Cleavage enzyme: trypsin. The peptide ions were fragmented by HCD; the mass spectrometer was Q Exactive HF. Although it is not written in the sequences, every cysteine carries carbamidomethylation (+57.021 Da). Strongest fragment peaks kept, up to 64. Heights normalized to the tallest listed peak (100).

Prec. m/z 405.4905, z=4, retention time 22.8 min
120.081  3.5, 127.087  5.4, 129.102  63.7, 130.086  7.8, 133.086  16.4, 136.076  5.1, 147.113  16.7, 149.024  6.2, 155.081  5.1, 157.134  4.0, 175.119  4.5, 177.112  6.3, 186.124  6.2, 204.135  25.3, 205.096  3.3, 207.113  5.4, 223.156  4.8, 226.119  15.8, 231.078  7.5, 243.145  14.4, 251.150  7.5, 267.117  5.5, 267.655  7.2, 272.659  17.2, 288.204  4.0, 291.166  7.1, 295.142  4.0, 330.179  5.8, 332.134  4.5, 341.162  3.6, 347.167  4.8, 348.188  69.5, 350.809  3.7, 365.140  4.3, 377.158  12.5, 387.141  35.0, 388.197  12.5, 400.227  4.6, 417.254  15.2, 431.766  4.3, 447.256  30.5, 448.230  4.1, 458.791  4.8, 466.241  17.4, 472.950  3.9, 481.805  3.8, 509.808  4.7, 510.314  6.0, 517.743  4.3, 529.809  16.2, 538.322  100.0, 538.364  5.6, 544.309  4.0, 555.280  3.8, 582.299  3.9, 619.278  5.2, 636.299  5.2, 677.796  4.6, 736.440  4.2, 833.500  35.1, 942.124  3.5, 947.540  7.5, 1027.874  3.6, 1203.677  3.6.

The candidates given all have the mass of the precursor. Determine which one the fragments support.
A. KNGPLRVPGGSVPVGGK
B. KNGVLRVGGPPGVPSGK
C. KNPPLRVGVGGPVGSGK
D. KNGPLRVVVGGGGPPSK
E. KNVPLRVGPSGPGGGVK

C fits best. How many b and y ions match? 4 for A, 7 for B, 11 for C, 2 for D and 3 for E.

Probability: 99%
Assigned peaks:
b11^2+: 538.322
y4: 348.188
y1-H2O: 129.102
y5: 447.256
y2: 204.135
y6^2+: 272.659
y1: 147.113
b11-NH3^2+: 529.809
b2-NH3: 226.119
b2: 243.145
y1-NH3: 130.086
y3: 291.166
y2-H2O: 186.124
b10^2+ isotope: 510.314
y4-H2O: 330.179
internal GP-CO: 127.087
internal GP: 155.081
b10^2+: 509.808
b8^2+: 431.766
y6: 544.309